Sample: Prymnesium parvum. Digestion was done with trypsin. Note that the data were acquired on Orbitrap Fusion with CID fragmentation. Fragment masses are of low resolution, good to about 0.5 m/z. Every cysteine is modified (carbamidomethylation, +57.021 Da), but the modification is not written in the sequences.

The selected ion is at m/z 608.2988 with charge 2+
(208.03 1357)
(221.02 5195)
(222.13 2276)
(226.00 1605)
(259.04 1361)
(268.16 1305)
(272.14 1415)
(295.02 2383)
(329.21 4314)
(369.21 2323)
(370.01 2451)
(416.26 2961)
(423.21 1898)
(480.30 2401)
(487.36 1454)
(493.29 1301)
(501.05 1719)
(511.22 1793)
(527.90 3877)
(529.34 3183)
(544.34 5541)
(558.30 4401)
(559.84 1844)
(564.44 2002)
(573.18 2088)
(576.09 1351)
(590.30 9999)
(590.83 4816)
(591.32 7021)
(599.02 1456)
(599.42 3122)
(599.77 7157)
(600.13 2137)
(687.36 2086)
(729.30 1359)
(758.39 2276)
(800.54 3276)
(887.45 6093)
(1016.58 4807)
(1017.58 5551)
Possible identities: {"AKEEAEAASGPR": "confident"}
Molecular formula: C49H82N16O20; Precursor mass error: -5.0 ppm; Bonds covered: 8 of 11; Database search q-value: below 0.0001; Source protein: Dynein intermediate chain (AB1Y20_011866, A0AB34IHQ3); Protein's organism: Prymnesium parvum; Order not shown by the fragments: A1-K2, S9-G10, P11-R12
Annotation: 272.14 -> y2, 416.26 -> y4, 487.36 -> y5, 558.30 -> y6, 687.36 -> y7, 758.39 -> y8, 887.45 -> y9, 1016.58 -> y10, 529.34 -> b5, 729.30 -> b7, 800.54 -> b8, 511.22 -> b5-18, 329.21 -> y3 or b3, 599.42 -> parent-18^2+